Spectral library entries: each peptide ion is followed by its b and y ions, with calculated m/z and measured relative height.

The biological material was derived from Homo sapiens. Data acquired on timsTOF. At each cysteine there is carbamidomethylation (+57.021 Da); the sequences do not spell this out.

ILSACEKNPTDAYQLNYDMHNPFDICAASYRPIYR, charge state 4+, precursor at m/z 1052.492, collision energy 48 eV
545.275	144 (b5);
548.319	490 (y4);
615.295	327 (b11(2+));
685.356	863 (y11(2+));
796.375	458 (b14(2+));
802.413	150 (b7);
864.930	170 (y14(2+));
916.456	1000 (b8);
921.951	399 (y15(2+));
991.470	320 (b17(2+));
1056.001	987 (y17(2+));
1113.515	346 (y18(2+));
1114.556	78 (b10);
1308.610	288 (y21(2+))

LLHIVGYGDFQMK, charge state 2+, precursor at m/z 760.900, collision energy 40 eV
364.234	1000 (b3);
406.212	285 (y3);
477.318	898 (b4);
553.280	272 (y4);
576.387	311 (b5);
633.408	289 (b6);
668.307	247 (y5);
725.329	145 (y6);
796.472	379 (b7);
888.392	115 (y7);
945.413	251 (y8);
968.520	268 (b9);
1044.482	102 (y9);
1157.566	392 (y10);
1243.647	174 (b11);
1294.625	94 (y11)

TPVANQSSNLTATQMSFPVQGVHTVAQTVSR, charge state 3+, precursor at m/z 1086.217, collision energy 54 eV
590.326	565 (y5);
611.315	427 (b6);
661.363	725 (y6);
698.347	515 (b7);
739.907	703 (y14(2+));
760.431	312 (y7);
813.442	616 (y15(2+));
861.479	203 (y8);
899.422	1000 (b9);
998.538	370 (y9);
1012.506	688 (b10);
1123.073	304 (y21(2+));
1236.637	442 (y23(2+));
1478.807	101 (y14);
1544.737	427 (b15)

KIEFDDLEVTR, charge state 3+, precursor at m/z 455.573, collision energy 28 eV
276.167	759 (y2);
375.235	1000 (y3);
504.278	815 (y4);
617.362	593 (y5);
633.324	194 (b5);
732.389	444 (y6);
748.351	241 (b6);
861.435	407 (b7)

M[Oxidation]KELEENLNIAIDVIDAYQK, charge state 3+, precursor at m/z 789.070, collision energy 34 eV
275.171	297 (y2);
405.180	449 (b3);
418.729	805 (y7(2+));
438.235	704 (y3);
445.700	559 (b7(2+));
502.242	907 (b8(2+));
518.264	517 (b4);
559.263	466 (b9(2+));
615.805	983 (b10(2+));
624.299	822 (y5);
647.307	237 (b5);
651.324	466 (b11(2+));
681.867	237 (y12(2+));
737.383	576 (y6);
738.409	780 (y13(2+));
765.379	85 (b13(2+));
776.349	864 (b6);
836.451	619 (y7);
890.392	1000 (b7);
951.478	390 (y8);
1003.477	788 (b8);
1064.562	407 (y9);
1117.519	475 (b9);
1135.599	542 (y10);
1248.683	441 (y11);
1301.641	271 (b11)

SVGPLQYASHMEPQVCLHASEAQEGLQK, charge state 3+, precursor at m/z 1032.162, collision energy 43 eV
599.297	991 (y11(2+));
773.415	284 (y7);
897.944	890 (y16(2+));
903.457	174 (b9);
1017.980	1000 (b18(2+));
1060.527	707 (y10);
1096.515	587 (y19(2+));
1300.599	165 (b12);
1310.670	293 (y12);
1325.605	633 (b24(2+))

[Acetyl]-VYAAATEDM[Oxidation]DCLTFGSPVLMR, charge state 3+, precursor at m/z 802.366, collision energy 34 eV
306.159	474 (y2);
419.243	244 (y3);
453.747	1000 (y8(2+));
518.261	314 (b5);
518.312	346 (y4);
615.365	603 (y5);
640.828	609 (y11(2+));
702.397	564 (y6);
759.418	878 (y7);
906.487	468 (y8);
1007.534	359 (y9);
1120.618	263 (y10)

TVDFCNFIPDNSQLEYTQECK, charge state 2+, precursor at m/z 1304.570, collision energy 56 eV
463.219	598 (b4);
665.292	683 (y5);
884.361	1000 (b7);
997.445	622 (b8);
1070.482	671 (y8)

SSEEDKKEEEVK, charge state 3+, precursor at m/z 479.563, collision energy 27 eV
445.253	938 (y7(2+));
504.266	615 (y4);
567.288	662 (y9(2+));
631.809	654 (y10(2+));
633.309	485 (y5);
675.325	1000 (y11(2+));
761.404	539 (y6);
889.499	692 (y7)

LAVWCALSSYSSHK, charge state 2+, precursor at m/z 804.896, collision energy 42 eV
284.172	1000 (y2);
470.276	864 (b4);
621.299	568 (y5);
630.307	654 (b5);
795.363	654 (y7);
908.447	778 (y8);
979.484	691 (y9);
1139.515	691 (y10)